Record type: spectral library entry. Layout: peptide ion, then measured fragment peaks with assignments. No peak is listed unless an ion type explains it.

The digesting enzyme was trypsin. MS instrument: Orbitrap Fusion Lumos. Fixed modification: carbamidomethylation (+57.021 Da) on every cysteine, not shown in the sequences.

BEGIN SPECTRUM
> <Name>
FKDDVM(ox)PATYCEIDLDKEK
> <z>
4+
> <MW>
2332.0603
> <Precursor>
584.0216
m/z (Th), I(rel), Ion
102.055, 4, imm. E
120.081, 38, imm. F
129.102, 30, y(1)-H2O
130.086, 5, y(1)-NH3
133.043, 6, imm. C(cam)
136.076, 12, imm. Y
141.102, 12, int PA-CO
147.113, 6, y(1)
169.097, 13, int PA
201.123, 3, int ID-CO
215.138, 5, int EI-CO
229.117, 3, int ID
243.134, 4, int EI
244.129, 3, int KD
252.134, 6, int PAT-H2O
258.145, 6, y(2)-H2O
270.144, 14, int PAT
290.079, 7, int CE
324.102, 5, int YC
330.129, 6, int DDV
373.171, 3, int DKE
391.194, 4, b(3)
404.250, 16, y(3)
433.206, 3, int PATY
458.224, 4, int KDDV
477.166, 4, int DDVM(ox)
506.226, 10, b(4)
519.276, 9, y(4)
577.294, 7, a(5)
587.276, 7, b(5)-H2O
605.292, 61, b(5)
632.361, 16, y(5)
688.329, 76, b(6)-CH4SO
722.283, 10, int PATYCE
729.376, 4, y(6)-H2O
747.389, 46, y(6)
752.329, 41, b(6)
860.470, 24, y(7)
989.511, 20, y(8)
1149.542, 38, y(9)
1312.608, 28, y(10)
1409.603, 7, b(12)-CH4SO
1413.654, 43, y(11)
1484.697, 13, y(12)
1563.741, 28, y(13)-H2O
1581.743, 100, y(13)
END SPECTRUM
Conf.: firm, 99%

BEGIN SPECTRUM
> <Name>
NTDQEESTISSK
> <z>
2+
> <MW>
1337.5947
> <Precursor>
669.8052
m/z (Th), I(rel), Ion
101.071, 5, imm. Q
101.107, 2, imm. K
102.055, 4, imm. E
129.102, 17, y(1)-H2O
130.086, 9, y(1)-NH3
147.113, 22, y(1)
188.102, 69, a(2)
198.087, 16, b(2)-H2O
199.071, 20, b(2)-NH3
216.098, 62, b(2)
216.133, 6, y(2)-H2O
217.081, 8, int TD
234.144, 24, y(2)
244.092, 18, int DQ
303.167, 5, y(3)-H2O
313.113, 13, b(3)-H2O
314.099, 7, b(3)-NH3
321.176, 100, y(3)
327.130, 7, int TDQ-H2O
331.126, 12, b(3)
345.142, 6, int TDQ
373.137, 5, int DQE
434.260, 20, y(4)
442.155, 7, b(4)-NH3
459.182, 7, b(4)
502.180, 9, int DQEE
535.309, 19, y(5)
622.341, 62, y(6)
733.372, 9, y(7)-H2O
751.381, 71, y(7)
862.408, 17, y(8)-H2O
880.422, 81, y(8)
990.475, 13, y(9)-H2O
991.459, 40, y(9)-NH3
1008.479, 38, y(9)
1105.492, 6, y(10)-H2O
1106.481, 6, y(10)-NH3
1123.506, 91, y(10)
END SPECTRUM
Conf.: firm, 99%

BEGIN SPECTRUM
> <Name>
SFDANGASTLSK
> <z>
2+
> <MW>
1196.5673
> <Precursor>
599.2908
m/z (Th), I(rel), Ion
120.081, 13, imm. F
129.102, 8, y(1)-H2O
130.086, 3, y(1)-NH3
147.113, 17, y(1)
159.076, 3, int AS
187.071, 2, int DA
207.112, 100, a(2)
215.139, 2, int TL
216.134, 1, y(2)-H2O
234.144, 11, y(2)
235.107, 20, b(2)
243.109, 2, int ANG
263.102, 9, int FD
301.113, 2, int DAN
332.124, 1, b(3)-H2O
334.138, 2, int FDA
347.227, 7, y(3)
350.134, 30, b(3)
421.170, 1, b(4)
448.274, 7, y(4)
517.295, 1, y(5)-H2O
535.309, 15, y(5)
575.213, 2, b(6)-NH3
606.344, 6, y(6)
645.359, 1, y(7)-H2O
663.366, 25, y(7)
759.398, 1, y(8)-H2O
760.386, 5, y(8)-NH3
777.409, 25, y(8)
831.416, 3, y(9)-NH3
848.444, 21, y(9)
945.466, 4, y(10)-H2O
963.474, 45, y(10)
END SPECTRUM
Conf.: firm, 99%